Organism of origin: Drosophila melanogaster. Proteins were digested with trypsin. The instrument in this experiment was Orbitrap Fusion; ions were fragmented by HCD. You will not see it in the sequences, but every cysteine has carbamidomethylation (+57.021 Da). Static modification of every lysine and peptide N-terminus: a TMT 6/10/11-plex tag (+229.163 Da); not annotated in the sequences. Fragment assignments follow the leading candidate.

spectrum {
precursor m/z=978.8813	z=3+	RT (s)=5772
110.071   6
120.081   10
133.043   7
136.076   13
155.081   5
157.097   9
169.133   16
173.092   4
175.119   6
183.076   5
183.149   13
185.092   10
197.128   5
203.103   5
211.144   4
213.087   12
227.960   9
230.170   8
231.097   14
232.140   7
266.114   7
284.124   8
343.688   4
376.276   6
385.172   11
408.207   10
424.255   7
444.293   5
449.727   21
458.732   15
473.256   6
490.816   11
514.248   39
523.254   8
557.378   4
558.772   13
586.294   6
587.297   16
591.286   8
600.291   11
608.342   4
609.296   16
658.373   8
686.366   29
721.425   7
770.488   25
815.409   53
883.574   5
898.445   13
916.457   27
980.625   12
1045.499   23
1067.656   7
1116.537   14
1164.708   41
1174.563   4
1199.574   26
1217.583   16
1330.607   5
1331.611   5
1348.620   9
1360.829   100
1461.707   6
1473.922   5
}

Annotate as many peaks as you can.
155.081 internal AT-H2O
157.097 internal GV
169.133 internal PV-CO
173.092 internal AT
175.119 y1
183.149 internal IP-CO
185.092 internal PS
197.128 internal PV
203.103 internal ET-CO
211.144 internal IP
213.087 internal ET-H2O
230.170 cleaved tag
231.097 internal ET
232.140 y2
424.255 internal PIGGV
444.293 y4
473.256 b2
490.816 y10++
557.378 y5
587.297 b3
658.373 a4
686.366 b4
770.488 y8
815.409 b5
883.574 y9
898.445 b6-H2O
916.457 b6
980.625 y10
1045.499 b7
1067.656 y11
1116.537 b8
1164.708 y12
1199.574 b9-H2O
1217.583 b9
1330.607 b10-H2O
1331.611 b10-H2O iso1
1348.620 b10
1360.829 y14
1461.707 b11
1473.922 y15

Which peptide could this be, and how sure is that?
1. QDNVETEATMLIPVPSPIGGVIVIGR (prob. 0.99)

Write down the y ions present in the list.
y1, y2, y4, y5, y8, y9, y10, y11, y12, y14 and y15.

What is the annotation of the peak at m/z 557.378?
At m/z 557.378: y5, corresponding to the last 5 residues (IVIGR), charge 1+.

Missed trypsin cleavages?
Missed cleavages: none.

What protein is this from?
DNA damage-binding protein 1 (pic, Q9XYZ5), residues 209 to 234.